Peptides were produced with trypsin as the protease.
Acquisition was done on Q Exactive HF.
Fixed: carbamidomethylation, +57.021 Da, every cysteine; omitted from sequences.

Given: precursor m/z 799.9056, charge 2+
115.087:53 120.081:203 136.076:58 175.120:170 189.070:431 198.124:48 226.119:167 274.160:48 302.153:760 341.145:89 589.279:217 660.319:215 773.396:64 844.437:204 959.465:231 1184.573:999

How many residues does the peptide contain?
It has 15 residues.

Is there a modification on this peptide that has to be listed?
The answer is no.

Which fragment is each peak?
y1 175.120
b2 189.070
int(PQ-CO) 198.124
int(PQ) 226.119
a3 274.160
b3 302.153
int(PQD) 341.145
y5 589.279
y6 660.319
y7 773.396
y8 844.437
y9 959.465
y11 1184.573

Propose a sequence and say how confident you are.
* MGLLPQDAIAPEGMR 99%

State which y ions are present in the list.
y1, y5, y6, y7, y8, y9 and y11.